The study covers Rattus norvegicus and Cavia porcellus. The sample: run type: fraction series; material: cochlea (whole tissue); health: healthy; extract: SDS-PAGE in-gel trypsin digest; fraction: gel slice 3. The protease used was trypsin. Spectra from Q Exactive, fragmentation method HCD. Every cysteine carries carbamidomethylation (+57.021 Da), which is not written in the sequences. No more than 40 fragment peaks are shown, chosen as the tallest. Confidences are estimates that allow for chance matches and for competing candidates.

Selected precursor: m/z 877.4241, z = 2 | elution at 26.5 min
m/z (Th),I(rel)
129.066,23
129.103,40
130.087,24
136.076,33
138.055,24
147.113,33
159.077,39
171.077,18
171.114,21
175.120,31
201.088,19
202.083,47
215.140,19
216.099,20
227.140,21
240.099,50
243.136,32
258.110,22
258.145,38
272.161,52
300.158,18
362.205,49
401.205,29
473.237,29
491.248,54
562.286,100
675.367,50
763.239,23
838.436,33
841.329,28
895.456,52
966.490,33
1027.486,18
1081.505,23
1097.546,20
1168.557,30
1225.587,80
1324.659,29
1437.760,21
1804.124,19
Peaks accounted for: int AG 129.07, y1-H2O 129.10, y1-NH3 130.09, Y immonium 136.08, y1 147.11, b2 159.08, int GL 171.11, int AE 201.09, int LE-CO 215.14, int SQ 216.10, int EQ-H2O 240.10, int LE 243.14, int EQ 258.11, y2-NH3 258.15, b3 272.16, int GLE 300.16, y3 362.21, b4 401.21, y4-H2O 473.24, y4 491.25, y5 562.29, y6 675.37, y7 838.44, y8 895.46, y9 966.49, y11 1168.56, y12 1225.59
Ranked matches:
- TGLEQGSDAGYLAESQK (confidence 99%)
Modified residues: none
Bonds covered: 13 of 16
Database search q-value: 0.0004
Protein: Trifunctional enzyme subunit alpha, mitochondrial (HADHA, H0V6P1)
Species: Cavia porcellus
Residues the ladder does not order: T1-G2, S7-D8, S15-Q16